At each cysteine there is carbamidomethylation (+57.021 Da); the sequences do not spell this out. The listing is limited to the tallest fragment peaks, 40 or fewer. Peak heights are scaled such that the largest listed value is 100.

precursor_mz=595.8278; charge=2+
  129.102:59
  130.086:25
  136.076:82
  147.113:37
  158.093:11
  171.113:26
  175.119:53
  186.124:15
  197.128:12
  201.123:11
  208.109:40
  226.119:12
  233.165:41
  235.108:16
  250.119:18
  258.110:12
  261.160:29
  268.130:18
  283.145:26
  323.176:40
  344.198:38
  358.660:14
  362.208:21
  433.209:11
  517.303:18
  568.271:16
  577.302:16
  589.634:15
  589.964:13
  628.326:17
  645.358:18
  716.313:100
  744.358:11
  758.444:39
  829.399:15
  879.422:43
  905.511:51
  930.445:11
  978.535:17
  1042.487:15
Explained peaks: 147.113 (y1+), 517.303 (y4+), 645.358 (y5+), 758.444 (y6+), 905.511 (y7+), 433.209 (b3+), 129.102 (y1-H2O+), 130.086 (y1-NH3+), 628.326 (y5-NH3+), 268.130 (b2-H2O+)
Proposed sequence: [Acetyl]-DKFLQEQIK, probability 75%; else DK[Acetyl]FLQEQIK, probability 15%
Positional isomers that this scan does not fully resolve.
Source protein: La protein homolog (A0A8R1WIK7)
Organism: Bombyx mori

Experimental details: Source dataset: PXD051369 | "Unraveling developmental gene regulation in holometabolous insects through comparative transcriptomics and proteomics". Source species: Bombyx mori. The sample: material: whole animal; time: pupa, day 3 post-pupation; stage: pupa. Protease: trypsin. Acquired on Orbitrap Exploris 480 with HCD.